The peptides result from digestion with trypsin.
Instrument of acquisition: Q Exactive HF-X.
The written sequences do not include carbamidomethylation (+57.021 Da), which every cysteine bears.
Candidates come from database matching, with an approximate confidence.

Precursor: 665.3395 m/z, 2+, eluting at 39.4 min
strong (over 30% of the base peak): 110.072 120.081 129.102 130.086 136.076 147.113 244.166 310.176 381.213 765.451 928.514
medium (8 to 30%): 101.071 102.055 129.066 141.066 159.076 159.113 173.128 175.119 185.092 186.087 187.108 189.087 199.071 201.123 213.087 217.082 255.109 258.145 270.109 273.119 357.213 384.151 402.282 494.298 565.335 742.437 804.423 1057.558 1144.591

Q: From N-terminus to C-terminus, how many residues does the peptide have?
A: Peptide length = 13 residues.

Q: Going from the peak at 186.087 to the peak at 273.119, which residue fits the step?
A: The step is 87.032; serine (S) has residue mass 87.032 and matches it.

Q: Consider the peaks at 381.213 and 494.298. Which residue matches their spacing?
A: The residue mass of leucine or isoleucine (L/I) is 113.084, which matches the gap of 113.085.

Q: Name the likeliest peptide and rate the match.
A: GGASEYVTALAYK
Est. probability: 99%

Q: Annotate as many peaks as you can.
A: 147.11: y1 +K, 310.18: y2 +Y, 381.21: y3 +A, 494.30: y4 +L, 565.34: y5 +A, 765.45: y7 +VT, 928.51: y8 +Y, 1057.56: y9 +E, 1144.59: y10 +S, 186.09: b3 +GGA, 273.12: b4 +S, 129.10: y1-H2O, 130.09: y1-NH3, 255.11: b4-H2O, 384.15: b5-H2O, 101.07: GA-CO internal, 129.07: GA internal, 141.07: AS-H2O internal, 159.08: AS internal, 173.13: VT-CO internal, 189.09: SE-CO internal, 199.07: SE-H2O internal, 201.12: VT internal, 217.08: SE internal, 357.21: TALA internal, 102.06: imm E, 136.08: imm Y

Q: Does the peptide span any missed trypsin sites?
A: Missed sites: 0.

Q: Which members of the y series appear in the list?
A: y1, y2, y3, y4, y5, y7, y8, y9 and y10.

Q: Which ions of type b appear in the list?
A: b3 and b4.

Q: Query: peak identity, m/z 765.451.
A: That peak, m/z 765.451, is y7: the last 7 residues (VTALAYK), charge 1+.